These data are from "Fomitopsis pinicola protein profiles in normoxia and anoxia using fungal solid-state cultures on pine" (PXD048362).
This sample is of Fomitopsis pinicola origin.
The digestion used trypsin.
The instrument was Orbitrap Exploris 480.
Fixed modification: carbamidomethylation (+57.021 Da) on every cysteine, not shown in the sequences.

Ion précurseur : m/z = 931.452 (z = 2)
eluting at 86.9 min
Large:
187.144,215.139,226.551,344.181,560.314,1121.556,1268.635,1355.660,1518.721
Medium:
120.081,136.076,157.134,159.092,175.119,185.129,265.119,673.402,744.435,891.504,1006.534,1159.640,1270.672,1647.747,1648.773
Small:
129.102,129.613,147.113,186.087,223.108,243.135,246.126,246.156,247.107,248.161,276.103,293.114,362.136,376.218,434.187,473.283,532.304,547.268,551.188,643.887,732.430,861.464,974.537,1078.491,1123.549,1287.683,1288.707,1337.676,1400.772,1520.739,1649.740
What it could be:
* TIEYSFDDFAISQVAR [99%]
Molecular formula: C84H124N20O28
Intensity explained: 64%
Bonds covered: 13 of 15
Neutral mass: 1860.889 Da
Order taken from the database: T1-I2, Q13-V14
Fragment ions:
a2	187.144
y12	1355.660
b2	215.139
y10	1121.556
y5	560.314
y11	1268.635
b3	344.181
y13	1518.721
y9	1006.534
y8	891.504
y7	744.435
imm(Y)	136.076
internal AI-CO	157.134
y6	673.402
internal EY-CO	265.119
imm(F)	120.081
internal AI	185.129
y1	175.119
y2	246.156
y4	473.283
internal IE	243.135
internal EY	293.114
Probable co-eluting peptide: MGSWLQGQLESLGVQTK (2+), giving y1 147.113, y2 248.161, b3 276.103, y3 376.218, y8 861.464, y12 1287.683, y13 1400.772